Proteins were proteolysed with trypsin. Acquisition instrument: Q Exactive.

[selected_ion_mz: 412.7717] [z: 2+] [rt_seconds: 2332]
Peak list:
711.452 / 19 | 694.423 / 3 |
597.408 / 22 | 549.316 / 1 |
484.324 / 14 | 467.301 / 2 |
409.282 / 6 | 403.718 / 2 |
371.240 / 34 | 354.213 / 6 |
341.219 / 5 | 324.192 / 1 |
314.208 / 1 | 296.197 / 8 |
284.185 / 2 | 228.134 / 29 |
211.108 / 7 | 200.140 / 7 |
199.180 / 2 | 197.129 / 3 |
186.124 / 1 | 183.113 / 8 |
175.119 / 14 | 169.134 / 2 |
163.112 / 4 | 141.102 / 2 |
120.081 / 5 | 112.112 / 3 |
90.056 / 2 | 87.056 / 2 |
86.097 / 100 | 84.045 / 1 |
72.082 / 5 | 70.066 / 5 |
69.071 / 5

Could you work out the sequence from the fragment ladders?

The precursor sits at m/z 412.7717 with charge 2+, so the neutral mass is 823.529 Da.

y ladder, read from the C-terminal end, beginning with water plus a proton (19.018):
y1 175.119: +156.101 = R
y3 371.240: +196.121 = a gap, perhaps P + V
y4 484.324: +113.084 = L/I
y5 597.408: +113.084 = L/I
y6 711.452: +114.044 = N
Intact peptide (MH+) less the final y ion: 113.08 = L/I

b ions read from the N-terminal end; the starting point is a proton (1.007):
b2 228.134: +227.127 = a gap, perhaps A + R, or L/I + N, or Q + V
b3 341.219: +113.085 = L/I

These steps get as far as LNLL<196.121>R, leaving the gaps open. Each L may be isoleucine.

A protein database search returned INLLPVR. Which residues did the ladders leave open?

PV weighs 196.121, for the gap of 196.121.
Calculated mass 823.528 Da; observed 823.529 Da.

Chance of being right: 99%
Peak annotations:
70.07 P immonium
72.08 V immonium
86.10 L/I immonium
87.06 N immonium
169.13 int. PV-CO
175.12 y1
197.13 int. PV
200.14 a2
211.11 b2-NH3
228.13 b2
324.19 b3-NH3
341.22 b3
354.21 y3-NH3
371.24 y3
467.30 y4-NH3
484.32 y4
597.41 y5
694.42 y6-NH3
711.45 y6